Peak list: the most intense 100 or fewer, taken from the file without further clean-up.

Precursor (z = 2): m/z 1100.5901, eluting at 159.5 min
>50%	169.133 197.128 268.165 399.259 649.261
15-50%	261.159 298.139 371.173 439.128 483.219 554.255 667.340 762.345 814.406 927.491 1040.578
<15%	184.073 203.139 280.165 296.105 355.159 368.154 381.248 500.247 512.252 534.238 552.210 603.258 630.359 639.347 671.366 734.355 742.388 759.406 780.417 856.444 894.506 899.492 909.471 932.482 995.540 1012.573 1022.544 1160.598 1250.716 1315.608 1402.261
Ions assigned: 203.139 y2 +AL, 399.259 y4 +PV, 1160.598 y10, 261.159 b2 +FL, 927.491 b9, 1040.578 b10 +L, 1250.716 b12 +PL, 381.248 y4-H2O, 899.492 a9, 268.165 internal-PVA, 298.139 internal-PAE, 355.159 internal-PAEG, 371.173 internal-PLC[Carbamidomethyl], 439.128 internal-C[Carbamidomethyl]YD, 483.219 internal-PAEGQ, 534.238 internal-PLC[Carbamidomethyl]Y, 552.210 internal-LC[Carbamidomethyl]YD, 554.255 internal-PAEGQA, 649.261 internal-PLC[Carbamidomethyl]YD, 762.345 internal-PLC[Carbamidomethyl]YDI
Sequence: FLLPAEGQALPLC[Carbamidomethyl]YDIPVAL (high)
Mods: carbamidomethylation on C13
Elemental formula: C104H162N22O28S
Precursor mass error: +0.3 ppm
Matched intensity: 57%
Backbone bonds with an ion: 6 of 19

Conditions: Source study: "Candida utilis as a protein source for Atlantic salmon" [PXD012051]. Taxonomy: Salmo salar. Sample conditions: material: blood plasma. The protein sample was treated with trypsin for digestion. Run on Q Exactive.